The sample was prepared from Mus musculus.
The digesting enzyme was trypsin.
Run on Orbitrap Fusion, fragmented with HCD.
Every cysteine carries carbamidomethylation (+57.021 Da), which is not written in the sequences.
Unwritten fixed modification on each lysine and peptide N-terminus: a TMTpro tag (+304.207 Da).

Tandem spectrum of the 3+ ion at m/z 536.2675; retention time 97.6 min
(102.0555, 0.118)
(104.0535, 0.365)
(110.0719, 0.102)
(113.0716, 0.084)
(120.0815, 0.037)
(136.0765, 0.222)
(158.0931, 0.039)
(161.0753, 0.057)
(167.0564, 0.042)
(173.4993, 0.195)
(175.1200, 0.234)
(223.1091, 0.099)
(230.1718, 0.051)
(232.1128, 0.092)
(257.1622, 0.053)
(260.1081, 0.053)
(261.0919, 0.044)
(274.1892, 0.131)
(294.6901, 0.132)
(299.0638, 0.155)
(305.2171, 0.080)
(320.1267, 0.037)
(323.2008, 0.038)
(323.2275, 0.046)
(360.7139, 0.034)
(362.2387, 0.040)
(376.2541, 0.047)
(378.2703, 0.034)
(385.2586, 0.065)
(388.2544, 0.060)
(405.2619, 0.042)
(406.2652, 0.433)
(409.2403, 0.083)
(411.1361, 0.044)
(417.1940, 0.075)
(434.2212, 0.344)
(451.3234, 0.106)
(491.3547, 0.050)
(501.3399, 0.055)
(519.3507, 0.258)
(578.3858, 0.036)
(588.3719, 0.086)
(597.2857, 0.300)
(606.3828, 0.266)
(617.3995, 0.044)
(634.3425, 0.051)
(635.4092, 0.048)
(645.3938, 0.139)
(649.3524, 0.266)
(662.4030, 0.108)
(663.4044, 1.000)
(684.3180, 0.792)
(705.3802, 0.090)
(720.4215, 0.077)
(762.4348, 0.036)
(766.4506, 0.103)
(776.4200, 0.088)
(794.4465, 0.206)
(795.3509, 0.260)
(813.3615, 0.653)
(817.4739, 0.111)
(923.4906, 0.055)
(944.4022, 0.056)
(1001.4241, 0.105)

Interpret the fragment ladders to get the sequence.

The precursor is at m/z 536.2675, its charge is 3+, and its neutral mass is 1605.781 Da.

y ladder, read from the C-terminal end, beginning with water plus a proton (19.018):
y1 175.1200: +156.1022 = R
y2 274.1892: +99.0692 = V
y3 434.2212: +160.0320 = C(+57.02)
y4 597.2857: +163.0645 = Y
y5 684.3180: +87.0323 = S
y6 813.3615: +129.0435 = E
y7 944.4022: +131.0407 = M
y8 1001.4241: +57.0219 = G
From the final y ion to the full peptide (MH+): 605.36 = a gap, left open

b series, N-terminal end first, starting from the mass of a proton (1.007):
b1 406.2652: +405.2579 = T with the terminal +304.21
b2 519.3507: +113.0855 = L/I
b3 606.3828: +87.0321 = S
b4 663.4044: +57.0216 = G
b5 794.4465: +131.0421 = M
b6 923.4906: +129.0441 = E

The matched sequence, TLSGMESYCVR, has a theoretical mass of 1605.782 Da. The ladders do not distinguish L from I.

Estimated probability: 0.99
Annotation: 175.1200 y1 +R | 274.1892 y2 +V | 434.2212 y3 +C | 597.2857 y4 +Y | 684.3180 y5 +S | 813.3615 y6 +E | 944.4022 y7 +M | 1001.4241 y8 +G | 406.2652 b1 +T | 519.3507 b2 +L | 606.3828 b3 +S | 663.4044 b4 +G | 794.4465 b5 +M | 923.4906 b6 +E | 158.0931 y1-NH3 | 257.1622 y2-NH3 | 417.1940 y3-NH3 | 795.3509 y6-H2O | 501.3399 b2-H2O | 588.3719 b3-H2O | 645.3938 b4-H2O | 378.2703 a1 | 491.3547 a2 | 578.3858 a3 | 635.4092 a4 | 766.4506 a5 | 232.1128 internal-CV-CO | 260.1081 internal-CV | 261.0919 internal-ME | 411.1361 internal-SYC | 102.0555 E immonium | 104.0535 M immonium | 136.0765 Y immonium | 305.2171 whole tag